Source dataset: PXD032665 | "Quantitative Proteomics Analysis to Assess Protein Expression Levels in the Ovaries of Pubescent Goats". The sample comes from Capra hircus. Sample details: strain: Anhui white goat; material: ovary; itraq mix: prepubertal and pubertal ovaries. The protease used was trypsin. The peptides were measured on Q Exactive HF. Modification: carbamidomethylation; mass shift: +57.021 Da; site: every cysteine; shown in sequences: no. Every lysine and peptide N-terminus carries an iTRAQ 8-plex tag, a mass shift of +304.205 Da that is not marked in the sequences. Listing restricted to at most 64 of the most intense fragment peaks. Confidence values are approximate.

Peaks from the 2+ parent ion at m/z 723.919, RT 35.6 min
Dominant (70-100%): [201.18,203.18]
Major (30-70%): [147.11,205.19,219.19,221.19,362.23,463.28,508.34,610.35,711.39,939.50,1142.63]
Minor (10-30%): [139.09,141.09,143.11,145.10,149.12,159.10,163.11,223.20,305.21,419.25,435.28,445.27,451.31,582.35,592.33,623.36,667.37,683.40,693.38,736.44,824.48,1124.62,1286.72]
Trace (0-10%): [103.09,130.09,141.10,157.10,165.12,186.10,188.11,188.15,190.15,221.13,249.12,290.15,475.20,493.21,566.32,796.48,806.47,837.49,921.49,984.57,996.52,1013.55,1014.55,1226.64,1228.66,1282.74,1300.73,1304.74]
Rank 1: GTFTLDGK (secure)
Modified residues: only the fixed ones; Theoretical neutral mass: 1445.8340 Da; Explained intensity: 42%; Source protein: Aldose 1-epimerase (GALM, A0A452EPB0); Protein positions: 86-93; Taxon: Capra hircus; Order not shown by the fragments: none
Labelled peaks:
m/z 305.21: cleaved tag
m/z 362.23: b1
m/z 419.25: y5^2
m/z 435.28: a2
m/z 445.27: b2-18
m/z 451.31: y1
m/z 463.28: b2
m/z 508.34: y2
m/z 582.35: a3
m/z 592.33: b3-18
m/z 610.35: b3
m/z 623.36: y3
m/z 683.40: a4
m/z 693.38: b4-18
m/z 711.39: b4
m/z 736.44: y4
m/z 796.48: a5
m/z 806.47: b5-18
m/z 824.48: b5
m/z 837.49: y5
m/z 921.49: b6-18
m/z 939.50: b6
m/z 984.57: y6
m/z 996.52: b7